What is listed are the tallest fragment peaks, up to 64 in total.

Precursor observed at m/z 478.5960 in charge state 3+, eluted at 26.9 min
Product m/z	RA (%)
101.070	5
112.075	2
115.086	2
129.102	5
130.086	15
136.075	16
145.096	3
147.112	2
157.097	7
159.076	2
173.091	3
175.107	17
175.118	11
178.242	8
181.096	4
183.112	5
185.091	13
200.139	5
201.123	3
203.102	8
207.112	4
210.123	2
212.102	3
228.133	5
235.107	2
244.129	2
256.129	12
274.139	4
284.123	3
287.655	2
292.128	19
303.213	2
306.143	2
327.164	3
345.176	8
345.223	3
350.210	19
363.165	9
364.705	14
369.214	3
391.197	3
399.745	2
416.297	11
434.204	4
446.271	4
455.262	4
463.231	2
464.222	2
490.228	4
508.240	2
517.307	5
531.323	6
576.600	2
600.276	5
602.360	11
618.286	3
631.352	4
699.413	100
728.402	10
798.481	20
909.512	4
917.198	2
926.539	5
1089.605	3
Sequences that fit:
#1 TTAAYQVPADIKR (99%)
Chemical formula: C63H104N18O20 | Monoisotopic mass: 1432.7674 Da | Precursor error: -0.9 ppm | Share of listed intensity explained: 75% | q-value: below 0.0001 | Protein's organism: Prevotella intermedia | Stretches of unproven order: none
Ions assigned:
175.118 y1
303.213 y2
416.297 y3
531.323 y4
602.360 y5
699.413 y6
350.210 y6 2+
798.481 y7
399.745 y7 2+
926.539 y8
1089.605 y9
203.102 b2
274.139 b3
345.176 b4
508.240 b5
200.139 y3-NH3 2+
909.512 y8-NH3
455.262 y8-NH3 2+
185.091 b2-H2O
256.129 b3-H2O
327.164 b4-H2O
490.228 b5-H2O
618.286 b6-H2O
175.107 a2
145.096 int(TA-CO)
173.091 int(TA)
207.112 int(AY-CO)
228.133 int(QV)
235.107 int(AY)
244.129 int(TAA)
284.123 int(PAD)
292.128 int(YQ)
306.143 int(AAY)
363.165 int(AYQ)
391.197 int(YQV)
434.204 int(AAYQ)
101.070 immonium Q
136.075 immonium Y

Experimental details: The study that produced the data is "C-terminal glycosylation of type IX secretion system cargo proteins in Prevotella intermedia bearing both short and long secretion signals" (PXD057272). Organism of origin: Prevotella intermedia ATCC 25611 = DSM 20706. Sample details: strain: ATCC 25611; medium: brain-heart infusion and tryptic soy broth with hemin, vitamin K and cysteine; time: 24 h growth. Digest: trypsin. Measurements were performed with Orbitrap Fusion Lumos as the instrument.